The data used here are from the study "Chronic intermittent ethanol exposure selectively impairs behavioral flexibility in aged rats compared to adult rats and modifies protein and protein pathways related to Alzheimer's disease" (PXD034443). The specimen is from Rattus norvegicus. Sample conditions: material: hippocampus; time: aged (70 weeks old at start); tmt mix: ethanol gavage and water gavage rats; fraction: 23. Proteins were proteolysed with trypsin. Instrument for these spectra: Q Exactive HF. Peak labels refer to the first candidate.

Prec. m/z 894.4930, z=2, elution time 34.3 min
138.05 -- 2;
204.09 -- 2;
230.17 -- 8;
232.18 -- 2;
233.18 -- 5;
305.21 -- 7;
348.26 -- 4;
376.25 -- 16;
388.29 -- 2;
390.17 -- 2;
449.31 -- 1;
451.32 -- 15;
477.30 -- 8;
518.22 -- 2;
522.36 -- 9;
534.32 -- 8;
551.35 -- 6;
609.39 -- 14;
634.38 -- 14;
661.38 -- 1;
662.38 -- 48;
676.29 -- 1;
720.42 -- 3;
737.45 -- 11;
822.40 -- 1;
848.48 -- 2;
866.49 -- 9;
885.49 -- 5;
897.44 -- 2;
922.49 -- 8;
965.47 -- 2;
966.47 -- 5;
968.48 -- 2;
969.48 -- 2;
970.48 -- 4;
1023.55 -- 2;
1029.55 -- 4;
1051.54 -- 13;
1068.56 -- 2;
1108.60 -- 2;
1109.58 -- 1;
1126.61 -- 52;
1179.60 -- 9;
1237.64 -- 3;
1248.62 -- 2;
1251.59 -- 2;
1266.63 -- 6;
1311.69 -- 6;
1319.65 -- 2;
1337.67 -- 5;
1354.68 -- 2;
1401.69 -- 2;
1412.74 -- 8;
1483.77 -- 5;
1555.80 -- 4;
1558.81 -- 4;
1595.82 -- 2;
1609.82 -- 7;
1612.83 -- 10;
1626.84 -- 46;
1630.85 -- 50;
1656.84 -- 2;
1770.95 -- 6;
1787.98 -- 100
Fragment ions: 305.21 intact tag, 348.26 a1, 376.25 b1, 390.17 internal PYE, 449.31 a2, 451.32 y1, 477.30 b2, 518.22 internal QPYE, 522.36 y2, 534.32 b3, 609.39 y3, 634.38 a4, 662.38 b4, 676.29 internal PYEQSA, 720.42 y4-17, 737.45 y4, 848.48 y5-18, 866.49 y5, 885.49 precursor-18^2+, 922.49 b6, 1023.55 a7, 1029.55 y6, 1051.54 b7, 1108.60 y7-18, 1109.58 y7-17, 1126.61 y7, 1179.60 b8, 1237.64 y8-17, 1248.62 b9-18, 1266.63 b9, 1311.69 y9, 1319.65 b10-18, 1337.67 b10, 1412.74 y10, 1787.98 precursor
Peptide: [TMTpro]-ATGQPYEQSAK[TMTpro]
ID confidence: 0.99
Runners-up: n/a
Mods: a TMTpro tag on the N-terminus and a TMTpro tag on K11
Elemental formula: C66[13C]14H128N16[15N]4O25
Precursor mass error: +0.2 ppm
Bond coverage: 10 of 10
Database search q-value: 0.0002
Protein: Cyclin-G-associated kinase (Gak, P97874)
Protein's organism: Rattus norvegicus
Precursor neutral mass: 1786.971 Da
Order not shown by the fragments: none